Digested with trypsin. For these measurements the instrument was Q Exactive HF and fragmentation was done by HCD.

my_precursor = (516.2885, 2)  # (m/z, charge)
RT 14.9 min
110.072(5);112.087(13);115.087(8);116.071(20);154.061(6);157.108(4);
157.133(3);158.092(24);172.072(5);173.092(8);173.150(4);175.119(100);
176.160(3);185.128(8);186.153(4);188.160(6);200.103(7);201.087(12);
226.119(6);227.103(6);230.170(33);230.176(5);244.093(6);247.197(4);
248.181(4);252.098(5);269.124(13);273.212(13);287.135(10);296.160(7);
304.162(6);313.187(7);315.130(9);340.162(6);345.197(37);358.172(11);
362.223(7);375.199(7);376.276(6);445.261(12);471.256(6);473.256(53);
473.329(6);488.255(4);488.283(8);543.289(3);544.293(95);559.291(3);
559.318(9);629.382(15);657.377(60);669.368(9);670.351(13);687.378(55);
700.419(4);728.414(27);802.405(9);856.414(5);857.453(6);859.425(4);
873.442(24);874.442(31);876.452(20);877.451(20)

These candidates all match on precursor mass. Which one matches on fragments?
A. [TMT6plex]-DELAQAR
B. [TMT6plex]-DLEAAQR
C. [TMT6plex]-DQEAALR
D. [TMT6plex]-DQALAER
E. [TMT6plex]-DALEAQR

D
For the b and y ions, the match counts are 5 for A, 5 for B, 6 for C, 12 for D and 4 for E.

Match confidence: 0.99
Peak identities:
ion	m/z
immonium R-NH3	112.087
y1-H2O	157.108
int AL-CO	157.133
y1-NH3	158.092
int AE-CO	173.092
y1	175.119
int AL	185.128
int QA	200.103
int AE	201.087
whole tag	230.170
y2-NH3	287.135
y2	304.162
int QAL	313.187
b1	345.197
y3-NH3	358.172
y3	375.199
a2	445.261
y4-NH3	471.256
b2	473.256
y4	488.283
b3	544.293
y5	559.318
a4	629.382
b4	657.377
y6-H2O	669.368
y6-NH3	670.351
y6	687.378
a5	700.419
b5	728.414
b6	857.453